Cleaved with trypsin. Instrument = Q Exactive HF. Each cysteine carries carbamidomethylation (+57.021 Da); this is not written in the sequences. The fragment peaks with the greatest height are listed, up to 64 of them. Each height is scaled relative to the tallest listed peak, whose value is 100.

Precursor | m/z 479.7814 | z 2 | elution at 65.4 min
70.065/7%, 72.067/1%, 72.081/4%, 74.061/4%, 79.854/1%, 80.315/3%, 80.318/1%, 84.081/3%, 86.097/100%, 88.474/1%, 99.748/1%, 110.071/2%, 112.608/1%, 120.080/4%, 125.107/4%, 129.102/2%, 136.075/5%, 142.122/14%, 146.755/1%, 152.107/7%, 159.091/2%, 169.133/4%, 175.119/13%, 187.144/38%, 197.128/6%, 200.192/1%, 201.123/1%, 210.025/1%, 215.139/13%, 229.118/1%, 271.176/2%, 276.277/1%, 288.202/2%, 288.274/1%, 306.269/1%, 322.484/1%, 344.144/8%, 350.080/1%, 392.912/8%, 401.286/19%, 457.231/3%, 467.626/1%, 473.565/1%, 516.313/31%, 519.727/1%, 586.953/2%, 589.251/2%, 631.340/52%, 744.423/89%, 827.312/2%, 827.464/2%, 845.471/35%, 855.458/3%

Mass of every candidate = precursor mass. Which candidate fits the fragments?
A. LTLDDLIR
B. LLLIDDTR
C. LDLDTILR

Chosen: A (LTLDDLIR).

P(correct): 99%
Fragment assignments:
74.061 → imm(T)
86.097 → imm(L/I)
175.119 → y1
187.144 → a2
197.128 → b2-H2O
201.123 → LD-CO internal
215.139 → b2
229.118 → LD internal
271.176 → y2-NH3
288.202 → y2
344.144 → LDD internal
401.286 → y3
457.231 → LDDL internal
516.313 → y4
631.340 → y5
744.423 → y6
827.464 → y7-H2O
845.471 → y7